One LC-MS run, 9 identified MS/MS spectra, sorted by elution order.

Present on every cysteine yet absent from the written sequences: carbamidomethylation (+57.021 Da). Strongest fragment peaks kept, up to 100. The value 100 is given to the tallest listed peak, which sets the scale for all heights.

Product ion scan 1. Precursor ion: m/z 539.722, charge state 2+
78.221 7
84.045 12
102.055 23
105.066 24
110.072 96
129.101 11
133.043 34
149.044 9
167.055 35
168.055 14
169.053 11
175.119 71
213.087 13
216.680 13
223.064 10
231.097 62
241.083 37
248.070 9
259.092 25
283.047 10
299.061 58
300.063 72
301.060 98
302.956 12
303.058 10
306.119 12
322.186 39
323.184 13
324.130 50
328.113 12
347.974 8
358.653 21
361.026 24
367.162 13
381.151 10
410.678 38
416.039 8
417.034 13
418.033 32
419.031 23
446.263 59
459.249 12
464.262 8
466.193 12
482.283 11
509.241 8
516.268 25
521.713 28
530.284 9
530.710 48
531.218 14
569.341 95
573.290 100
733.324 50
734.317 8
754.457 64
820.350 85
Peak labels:
  175.12 y1
  322.19 y2
  459.25 y3
  516.27 y4
  573.29 y5
  733.32 y6
  367.16 y6++
  820.35 y7
  410.68 y7++
  259.09 b2
  358.65 y6-NH3++
  466.19 y8-H2O++
  241.08 b2-H2O
  328.11 b3-H2O
  102.06 a1
  231.10 a2
  530.71 p-H2O++
  248.07 int. SC
  84.05 imm. E-H2O
  110.07 imm. H
  133.04 imm. C(cam)
Possible sequences:
  EESCGGHFR, 99%

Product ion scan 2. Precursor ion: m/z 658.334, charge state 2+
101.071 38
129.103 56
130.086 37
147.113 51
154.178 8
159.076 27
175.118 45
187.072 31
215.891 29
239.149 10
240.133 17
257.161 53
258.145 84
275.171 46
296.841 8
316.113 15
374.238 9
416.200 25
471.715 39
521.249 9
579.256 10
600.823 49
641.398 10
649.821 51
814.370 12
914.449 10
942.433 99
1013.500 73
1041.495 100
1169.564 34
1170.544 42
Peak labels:
  147.11 y1
  275.17 y2
  374.24 y3
  600.82 y10++
  187.07 b2
  316.11 b3
  814.37 b7
  942.43 b8
  471.72 b8++
  1041.50 b9
  521.25 b9++
  1169.56 b10
  129.10 y1-H2O
  130.09 y1-NH3
  257.16 y2-H2O
  258.15 y2-NH3
  159.08 a2
  1013.50 a9
  649.82 p-NH3++
  101.07 imm. Q
Possible sequences:
  DAELRDNQVQK, 99%

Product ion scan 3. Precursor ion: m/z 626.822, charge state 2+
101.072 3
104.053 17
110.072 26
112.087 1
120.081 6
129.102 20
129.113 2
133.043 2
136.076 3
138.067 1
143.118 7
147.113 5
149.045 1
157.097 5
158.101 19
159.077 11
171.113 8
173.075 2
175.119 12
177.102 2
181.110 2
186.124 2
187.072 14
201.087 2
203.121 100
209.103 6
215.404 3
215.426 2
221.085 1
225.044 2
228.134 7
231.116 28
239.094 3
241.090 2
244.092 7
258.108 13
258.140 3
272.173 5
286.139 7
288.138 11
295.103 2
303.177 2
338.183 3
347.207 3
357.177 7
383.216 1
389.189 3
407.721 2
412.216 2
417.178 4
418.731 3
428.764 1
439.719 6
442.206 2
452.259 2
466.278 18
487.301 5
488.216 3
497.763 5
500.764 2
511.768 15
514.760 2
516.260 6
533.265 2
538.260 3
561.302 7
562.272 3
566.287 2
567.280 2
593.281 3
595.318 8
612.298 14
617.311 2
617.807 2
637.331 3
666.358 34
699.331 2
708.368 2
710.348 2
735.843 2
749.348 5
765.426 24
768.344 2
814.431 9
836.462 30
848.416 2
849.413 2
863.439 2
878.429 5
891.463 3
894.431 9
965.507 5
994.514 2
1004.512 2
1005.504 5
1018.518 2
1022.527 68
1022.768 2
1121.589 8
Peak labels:
  147.11 y1
  466.28 y3
  595.32 y4
  666.36 y5
  765.43 y6
  383.22 y6++
  836.46 y7
  418.73 y7++
  965.51 y8
  1022.53 y9
  511.77 y9++
  1121.59 y10
  561.30 y10++
  231.12 b2
  288.14 b3
  417.18 b4
  488.22 b5
  129.10 y1-H2O
  1004.51 y9-H2O
  1005.50 y9-NH3
  203.12 a2
  389.19 a4
  143.12 int. AV-CO
  157.10 int. VG
  159.08 int. GE-CO
  171.11 int. AV
  187.07 int. GE
  201.09 int. EA
  258.11 int. GEA
  286.14 int. VGE
  357.18 int. VGEA
  104.05 imm. M
  112.09 imm. R-NH3
  129.11 imm. R
  136.08 imm. Y
Possible sequences:
  MVGEAVAEYRK, 99%

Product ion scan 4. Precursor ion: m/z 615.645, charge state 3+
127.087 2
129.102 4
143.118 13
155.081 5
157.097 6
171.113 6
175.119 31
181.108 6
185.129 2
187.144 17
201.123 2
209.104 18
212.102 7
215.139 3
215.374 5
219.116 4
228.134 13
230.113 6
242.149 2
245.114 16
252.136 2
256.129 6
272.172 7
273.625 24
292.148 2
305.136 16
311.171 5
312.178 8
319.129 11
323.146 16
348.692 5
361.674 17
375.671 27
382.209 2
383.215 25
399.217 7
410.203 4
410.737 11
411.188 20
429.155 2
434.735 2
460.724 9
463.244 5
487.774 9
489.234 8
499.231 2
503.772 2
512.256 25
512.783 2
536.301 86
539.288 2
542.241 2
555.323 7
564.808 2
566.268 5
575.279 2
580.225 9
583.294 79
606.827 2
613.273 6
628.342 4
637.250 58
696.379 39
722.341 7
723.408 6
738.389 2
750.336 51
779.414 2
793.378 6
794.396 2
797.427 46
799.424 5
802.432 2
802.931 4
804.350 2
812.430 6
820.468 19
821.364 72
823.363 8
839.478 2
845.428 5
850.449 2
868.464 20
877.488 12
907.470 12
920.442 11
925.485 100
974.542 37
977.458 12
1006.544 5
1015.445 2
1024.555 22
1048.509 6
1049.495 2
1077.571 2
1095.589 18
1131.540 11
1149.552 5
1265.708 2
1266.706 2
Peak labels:
  175.12 y1
  312.18 y2
  383.22 y3
  512.26 y4
  583.29 y5
  292.15 y5++
  696.38 y6
  348.69 y6++
  797.43 y7
  399.22 y7++
  868.46 y8
  434.74 y8++
  925.49 y9
  463.24 y9++
  1024.56 y10
  512.78 y10++
  1095.59 y11
  209.10 b2
  323.15 b3
  580.23 b5
  637.25 b6
  319.13 b6++
  750.34 b7
  375.67 b7++
  821.36 b8
  411.19 b8++
  920.44 b9
  460.72 b9++
  977.46 b10
  489.23 b10++
  1048.51 b11
  1149.55 b12
  575.28 b12++
  566.27 y5-NH3
  779.41 y7-H2O
  850.45 y8-H2O
  907.47 y9-H2O
  1006.54 y10-H2O
  503.77 y10-H2O++
  1077.57 y11-H2O
  539.29 y11-H2O++
  845.43 y17-H2O++
  305.14 b3-H2O
  804.35 b8-NH3
  1131.54 b12-H2O
  181.11 a2
  722.34 a7
  793.38 a8
  129.10 int. VG-CO
  143.12 int. GI-CO
  157.10 int. VG
  171.11 int. GI
  185.13 int. IA
  187.14 int. TI-CO
  212.10 int. NP
  215.14 int. TI
  228.13 int. AVG
  230.11 int. GAT
  429.16 int. NPCG
  499.23 int. PCGIA
Possible sequences:
  HANPCGIAVGATIAEAHR, 99%
Probably co-isolated: AAVQALREPPPSPEQVR (3+, m/z 615.67): b3 242.15, y5 628.34, y7 812.43, b8 839.48

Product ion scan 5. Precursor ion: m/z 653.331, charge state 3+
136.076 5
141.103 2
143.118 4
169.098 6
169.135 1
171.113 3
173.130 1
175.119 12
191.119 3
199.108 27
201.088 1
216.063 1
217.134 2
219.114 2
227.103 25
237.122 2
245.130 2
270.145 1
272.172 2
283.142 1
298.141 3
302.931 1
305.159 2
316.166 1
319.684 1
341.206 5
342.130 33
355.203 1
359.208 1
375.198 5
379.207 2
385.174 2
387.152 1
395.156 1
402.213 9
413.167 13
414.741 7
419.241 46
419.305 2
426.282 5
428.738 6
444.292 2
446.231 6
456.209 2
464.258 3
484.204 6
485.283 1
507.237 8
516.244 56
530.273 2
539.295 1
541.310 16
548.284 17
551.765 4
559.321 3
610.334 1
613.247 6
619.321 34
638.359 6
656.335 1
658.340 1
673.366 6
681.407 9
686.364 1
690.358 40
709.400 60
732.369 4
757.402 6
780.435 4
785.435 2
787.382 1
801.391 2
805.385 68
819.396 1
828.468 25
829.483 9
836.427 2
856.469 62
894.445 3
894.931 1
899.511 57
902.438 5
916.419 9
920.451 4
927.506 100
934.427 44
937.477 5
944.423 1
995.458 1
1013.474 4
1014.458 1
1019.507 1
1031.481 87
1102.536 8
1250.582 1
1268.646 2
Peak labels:
  175.12 y1
  419.24 y3
  548.28 y4
  619.32 y5
  690.36 y6
  805.39 y7
  934.43 y8
  1031.48 y9
  516.24 y9++
  551.77 y10++
  894.45 y16++
  171.11 b2
  426.28 b4
  541.31 b5
  638.36 b6
  319.68 b6++
  709.40 b7
  355.20 b7++
  856.47 b8
  428.74 b8++
  927.51 b9
  464.26 b9++
  305.16 y2-NH3
  402.21 y3-NH3
  530.27 y4-H2O
  787.38 y7-H2O
  916.42 y8-H2O
  1013.47 y9-H2O
  1014.46 y9-NH3
  507.24 y9-H2O++
  143.12 a2
  681.41 a7
  828.47 a8
  899.51 a9
  141.10 int. PA-CO
  169.10 int. PA
  191.12 int. AF-CO
  199.11 int. PE-CO
  201.09 int. AE
  217.13 int. PF-CO
  219.11 int. AF
  227.10 int. PE
  245.13 int. PF
  298.14 int. APE
  316.17 int. PAF
  342.13 int. PED
  387.15 int. EDAA
  413.17 int. APED
  484.20 int. PEDAA
  613.25 int. PEDAAE
Possible sequences:
  AVVRDPAFAPEDAAEPFR, 99%

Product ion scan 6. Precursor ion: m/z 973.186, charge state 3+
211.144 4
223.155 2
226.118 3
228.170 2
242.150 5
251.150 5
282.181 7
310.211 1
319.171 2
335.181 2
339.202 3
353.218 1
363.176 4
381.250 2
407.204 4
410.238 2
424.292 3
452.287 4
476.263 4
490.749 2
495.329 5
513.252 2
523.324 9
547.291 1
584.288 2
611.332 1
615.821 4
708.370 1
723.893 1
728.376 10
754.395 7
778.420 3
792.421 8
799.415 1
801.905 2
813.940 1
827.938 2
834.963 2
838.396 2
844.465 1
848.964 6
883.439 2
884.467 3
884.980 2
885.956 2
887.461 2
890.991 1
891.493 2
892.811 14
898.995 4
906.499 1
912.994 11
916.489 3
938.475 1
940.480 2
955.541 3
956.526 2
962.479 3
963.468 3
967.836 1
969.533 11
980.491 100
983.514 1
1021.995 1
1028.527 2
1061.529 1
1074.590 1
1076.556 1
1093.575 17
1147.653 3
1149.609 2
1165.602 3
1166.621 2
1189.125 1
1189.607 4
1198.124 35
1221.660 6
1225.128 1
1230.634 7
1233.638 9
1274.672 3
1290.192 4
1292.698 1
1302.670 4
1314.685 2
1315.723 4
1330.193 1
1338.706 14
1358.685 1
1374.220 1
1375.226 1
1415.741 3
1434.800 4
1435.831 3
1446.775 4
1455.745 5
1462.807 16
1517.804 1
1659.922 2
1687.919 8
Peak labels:
  319.17 y3
  513.25 y5
  584.29 y6
  754.40 y8
  883.44 y9
  980.49 y10
  490.75 y10++
  1093.58 y11
  547.29 y11++
  1230.63 y12
  615.82 y12++
  1358.69 y13
  1455.75 y14
  728.38 y14++
  801.91 y15++
  885.96 y17++
  1028.53 y19++
  1198.12 y22++
  1233.64 y23++
  1338.71 y25++
  892.81 y25+++
  1374.22 y26++
  916.49 y26+++
  242.15 b3
  339.20 b4
  452.29 b5
  523.32 b6
  1147.65 b11
  1462.81 b14
  1687.92 b16
  844.47 b16++
  912.99 b17++
  969.53 b18++
  962.48 y10-H2O
  963.47 y10-NH3
  1076.56 y11-NH3
  1189.61 y22-NH3++
  1225.13 y23-NH3++
  1330.19 y25-NH3++
  424.29 a5
  495.33 a6
  1659.92 a16
  211.14 int. PL
  223.16 int. HL-CO
  226.12 int. PQ
  251.15 int. HL
  282.18 int. LAP
  353.22 int. APLA
  363.18 int. PQH
  476.26 int. PQHL
Possible sequences:
  GLAPLAPIEREPAFPQHLPEGLAGHGSR, 99%

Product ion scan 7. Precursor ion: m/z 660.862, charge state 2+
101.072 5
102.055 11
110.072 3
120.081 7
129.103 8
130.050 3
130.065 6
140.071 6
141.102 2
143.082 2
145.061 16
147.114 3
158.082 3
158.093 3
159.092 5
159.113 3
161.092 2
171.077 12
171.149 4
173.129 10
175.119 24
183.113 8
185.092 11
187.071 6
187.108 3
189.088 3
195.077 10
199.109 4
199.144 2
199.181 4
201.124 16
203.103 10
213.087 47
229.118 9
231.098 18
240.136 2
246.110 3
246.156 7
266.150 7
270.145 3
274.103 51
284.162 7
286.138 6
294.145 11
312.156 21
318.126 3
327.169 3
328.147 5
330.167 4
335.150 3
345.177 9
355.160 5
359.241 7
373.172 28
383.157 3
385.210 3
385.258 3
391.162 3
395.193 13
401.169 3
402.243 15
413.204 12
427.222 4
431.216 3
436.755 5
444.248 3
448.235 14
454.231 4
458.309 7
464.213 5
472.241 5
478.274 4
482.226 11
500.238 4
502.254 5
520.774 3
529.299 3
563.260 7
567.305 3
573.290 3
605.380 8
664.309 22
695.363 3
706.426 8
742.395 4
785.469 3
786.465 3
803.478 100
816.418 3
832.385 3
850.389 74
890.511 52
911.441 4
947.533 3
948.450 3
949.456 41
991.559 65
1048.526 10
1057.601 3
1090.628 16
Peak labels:
  175.12 y1
  246.16 y2
  359.24 y3
  458.31 y4
  605.38 y5
  706.43 y6
  803.48 y7
  402.24 y7++
  890.51 y8
  991.56 y9
  1090.63 y10
  231.10 b2
  330.17 b3
  431.22 b4
  158.09 y1-NH3
  785.47 y7-H2O
  436.76 y8-H2O++
  213.09 b2-H2O
  312.16 b3-H2O
  413.20 b4-H2O
  500.24 b5-H2O
  102.06 a1
  203.10 a2
  161.09 int. TS-CO
  171.08 int. TS-H2O
  173.13 int. TV-CO
  183.11 int. TV-H2O
  185.09 int. SP
  189.09 int. TS
  199.11 int. PT
  201.12 int. TV
  286.14 int. TSP
  385.21 int. VTSP
  120.08 imm. F
Possible sequences:
  ETVTSPTFVLAR, 99%
Probably co-isolated: SGEVVWTDLCR (2+, m/z 661.31): b2 145.06, b3 274.10, y2 335.15, b4 373.17, y3 448.24, b5 472.24, y4 563.26, y5 664.31, y6 850.39, y7 949.46, y8 1048.53

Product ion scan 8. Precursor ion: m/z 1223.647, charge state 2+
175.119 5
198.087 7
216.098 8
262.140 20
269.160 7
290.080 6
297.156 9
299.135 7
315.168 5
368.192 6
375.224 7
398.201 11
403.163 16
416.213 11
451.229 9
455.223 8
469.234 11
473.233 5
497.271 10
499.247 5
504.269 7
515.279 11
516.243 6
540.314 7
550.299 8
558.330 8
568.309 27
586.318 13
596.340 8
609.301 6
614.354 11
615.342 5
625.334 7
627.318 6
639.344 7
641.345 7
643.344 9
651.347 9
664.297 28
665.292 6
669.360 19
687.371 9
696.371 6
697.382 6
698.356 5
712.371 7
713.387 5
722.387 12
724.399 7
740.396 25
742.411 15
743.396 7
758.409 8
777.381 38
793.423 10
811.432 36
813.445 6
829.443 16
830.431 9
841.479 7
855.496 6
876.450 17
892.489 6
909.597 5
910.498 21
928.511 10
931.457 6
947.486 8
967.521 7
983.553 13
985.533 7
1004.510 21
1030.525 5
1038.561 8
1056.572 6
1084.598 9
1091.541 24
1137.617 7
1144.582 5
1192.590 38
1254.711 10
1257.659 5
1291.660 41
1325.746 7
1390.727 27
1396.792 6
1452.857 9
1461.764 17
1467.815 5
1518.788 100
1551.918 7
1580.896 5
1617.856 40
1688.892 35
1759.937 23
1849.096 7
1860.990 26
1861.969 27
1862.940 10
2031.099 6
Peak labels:
  262.14 y2
  375.22 y3
  504.27 y4
  664.30 y5
  777.38 y6
  876.45 y7
  947.49 y8
  1004.51 y9
  1091.54 y10
  1192.59 y11
  1291.66 y12
  1390.73 y13
  1461.76 y14
  1518.79 y15
  1617.86 y16
  1688.89 y17
  1759.94 y18
  1860.99 y19
  2031.10 y21
  216.10 b3
  315.17 b4
  416.21 b5
  473.23 b6
  586.32 b7
  687.37 b8
  758.41 b9
  829.44 b10
  928.51 b11
  985.53 b12
  1056.57 b13
  1254.71 b15
  722.39 y14-H2O++
  198.09 b3-H2O
  297.16 b4-H2O
  398.20 b5-H2O
  455.22 b6-H2O
  568.31 b7-H2O
  669.36 b8-H2O
  740.40 b9-H2O
  811.43 b10-H2O
  910.50 b11-H2O
  967.52 b12-H2O
  1038.56 b13-H2O
  1137.62 b14-H2O
  558.33 a7
  290.08 int. CE
  403.16 int. LCE
Possible sequences:
  GGTVTGLTAAVGAVVTSGAVLCEIKD, 99%

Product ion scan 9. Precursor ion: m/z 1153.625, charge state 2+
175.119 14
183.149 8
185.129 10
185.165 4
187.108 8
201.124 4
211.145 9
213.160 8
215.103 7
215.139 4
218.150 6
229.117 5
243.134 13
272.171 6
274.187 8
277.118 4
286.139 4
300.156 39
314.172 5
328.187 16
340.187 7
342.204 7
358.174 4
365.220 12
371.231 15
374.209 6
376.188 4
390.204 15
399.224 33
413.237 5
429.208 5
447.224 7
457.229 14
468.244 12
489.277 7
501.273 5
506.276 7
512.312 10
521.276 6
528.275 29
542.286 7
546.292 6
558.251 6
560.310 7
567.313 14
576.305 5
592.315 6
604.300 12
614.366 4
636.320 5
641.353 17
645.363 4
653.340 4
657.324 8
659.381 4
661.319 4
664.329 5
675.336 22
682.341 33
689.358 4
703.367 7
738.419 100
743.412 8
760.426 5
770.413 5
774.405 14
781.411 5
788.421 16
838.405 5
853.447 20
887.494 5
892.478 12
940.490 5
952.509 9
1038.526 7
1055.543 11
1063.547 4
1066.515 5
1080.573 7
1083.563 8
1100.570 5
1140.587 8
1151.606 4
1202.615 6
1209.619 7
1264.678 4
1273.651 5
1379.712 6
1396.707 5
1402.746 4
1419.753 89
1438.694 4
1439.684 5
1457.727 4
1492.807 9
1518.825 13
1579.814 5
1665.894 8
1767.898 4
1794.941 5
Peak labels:
  218.15 y2
  365.22 y3
  738.42 y6
  853.45 y7
  952.51 y8
  1080.57 y9
  1209.62 y10
  1419.75 y12
  1518.83 y13
  1794.94 y15
  185.13 b2
  300.16 b3
  399.22 b4
  512.31 b5
  641.35 b6
  788.42 b7
  887.49 b8
  1665.89 b15
  201.12 y2-NH3
  1063.55 y9-NH3
  653.34 y11-NH3++
  770.41 b7-H2O
  371.23 a4
  760.43 a7
  183.15 int. PL-CO
  185.17 int. VL-CO
  187.11 int. DV-CO
  211.15 int. PL
  213.16 int. VL
  215.10 int. DV
  215.14 int. LE-CO
  229.12 int. ID
  243.13 int. LE
  277.12 int. EF
  328.19 int. IDV
  340.19 int. PLE
  342.20 int. VLE
  358.17 int. EFV-H2O
  374.21 int. PIY
  376.19 int. EFV
  390.20 int. LEF
  457.23 int. DVLE
  468.24 int. PLEQ
  521.28 int. PIYF
  567.31 int. PLEQV
  592.32 int. PIYFA
  682.34 int. PLEQVD
Possible sequences:
  AIDVLEFVPLEQVDPIYFAK, 99%

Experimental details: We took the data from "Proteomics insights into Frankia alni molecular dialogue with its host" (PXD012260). The origin of the sample is Frankia alni ACN14a. Conditions of this sample: strain: ACN14a. The proteins underwent trypsin digestion. MS/MS acquired on Q Exactive.